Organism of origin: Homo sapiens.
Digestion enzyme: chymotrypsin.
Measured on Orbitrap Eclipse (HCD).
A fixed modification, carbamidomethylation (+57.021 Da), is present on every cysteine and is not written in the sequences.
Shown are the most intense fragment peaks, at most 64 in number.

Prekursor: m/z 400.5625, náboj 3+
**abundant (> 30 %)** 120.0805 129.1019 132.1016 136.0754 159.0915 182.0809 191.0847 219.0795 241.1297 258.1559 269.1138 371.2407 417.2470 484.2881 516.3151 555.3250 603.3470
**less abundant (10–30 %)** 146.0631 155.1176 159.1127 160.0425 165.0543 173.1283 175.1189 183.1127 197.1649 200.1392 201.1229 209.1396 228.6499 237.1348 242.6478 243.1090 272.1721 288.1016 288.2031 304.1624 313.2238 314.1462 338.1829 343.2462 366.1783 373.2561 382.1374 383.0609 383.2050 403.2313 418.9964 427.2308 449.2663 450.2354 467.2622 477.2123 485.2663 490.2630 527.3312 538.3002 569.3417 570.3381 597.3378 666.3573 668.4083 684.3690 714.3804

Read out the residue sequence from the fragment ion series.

The precursor has m/z 400.5625 and charge 3+, which gives a neutral mass of 1198.666 Da.

The y series goes from the C-terminus, and its starting value is water plus a proton (19.018):
y1 132.1016: +113.0838 = L/I
y2 288.2031: +156.1015 = R
y3 417.2470: +129.0439 = E
y4 516.3151: +99.0681 = V
y5 603.3470: +87.0319 = S
Interval from the last y ion to the full peptide (MH+): 596.33 = an unassigned stretch

In the b series, reading runs from the N-terminus and begins at a proton (1.007):
b2 258.1559: +257.1486 = a gap that fits E + K, or R + T (order open)
b3 371.2407: +113.0848 = L/I
b5 597.3378: +226.0971 = a gap that fits E + P (order open)
b6 684.3690: +87.0312 = S

So far the sequence reads {257.1486}L{226.0971}SVERL, with masses in place of the unread parts. L stands for leucine or isoleucine, which have the same mass.

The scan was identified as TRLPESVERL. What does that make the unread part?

257.1486: TR, 257.149 by calculation
226.0971: PE, 226.095 by calculation
The peptide's calculated mass is 1198.667 Da.

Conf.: 99%
Peak annotations: y(1) = 132.1016, b(2)-NH3 = 241.1297, b(2) = 258.1559, y(2) = 288.2031, a(3) = 343.2462, b(3) = 371.2407, y(3) = 417.2470, y(4) = 516.3151, a(5) = 569.3417, b(5) = 597.3378, y(5) = 603.3470, b(6)-H2O = 666.3573, b(6) = 684.3690, y(6)-H2O = 714.3804